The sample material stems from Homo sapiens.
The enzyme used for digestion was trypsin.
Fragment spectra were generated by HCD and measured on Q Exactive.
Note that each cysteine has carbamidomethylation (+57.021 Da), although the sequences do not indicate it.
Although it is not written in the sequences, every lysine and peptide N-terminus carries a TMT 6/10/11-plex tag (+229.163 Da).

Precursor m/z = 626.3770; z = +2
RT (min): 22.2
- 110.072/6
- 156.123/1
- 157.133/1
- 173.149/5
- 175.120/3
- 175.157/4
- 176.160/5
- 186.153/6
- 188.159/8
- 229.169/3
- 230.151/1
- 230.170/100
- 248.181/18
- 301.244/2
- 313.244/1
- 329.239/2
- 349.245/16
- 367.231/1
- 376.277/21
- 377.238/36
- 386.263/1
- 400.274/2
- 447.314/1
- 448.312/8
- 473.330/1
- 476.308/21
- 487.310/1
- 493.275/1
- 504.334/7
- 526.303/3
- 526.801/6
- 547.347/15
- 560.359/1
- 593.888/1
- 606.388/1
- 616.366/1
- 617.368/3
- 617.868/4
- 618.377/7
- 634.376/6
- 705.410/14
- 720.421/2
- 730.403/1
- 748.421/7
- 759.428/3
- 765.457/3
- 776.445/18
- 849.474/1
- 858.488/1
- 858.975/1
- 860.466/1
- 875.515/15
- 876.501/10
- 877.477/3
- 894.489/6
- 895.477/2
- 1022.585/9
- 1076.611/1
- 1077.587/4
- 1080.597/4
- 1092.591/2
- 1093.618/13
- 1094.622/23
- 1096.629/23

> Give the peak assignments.
376.277 y1 +K | 504.334 y2 +Q | 618.377 y3 +N | 705.410 y4 +S | 776.445 y5 +A | 875.515 y6 +V | 377.238 b1 +F | 476.308 b2 +V | 547.347 b3 +A | 634.376 b4 +S | 748.421 b5 +N | 487.310 y2-NH3 | 858.488 y6-NH3 | 616.366 b4-H2O | 730.403 b5-H2O | 349.245 a1 | 448.312 a2 | 720.421 a5 | 617.368 parent-H2O++ | 617.868 parent-NH3++ | 230.170 intact tag

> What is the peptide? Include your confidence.
FVASNQK, secure

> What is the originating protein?
Leukocyte surface antigen CD47 (CD47, Q08722), residues 291 to 297.

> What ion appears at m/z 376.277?
The peak at m/z 376.277 is the ion y1, which here means the last residue (K), charge 1+.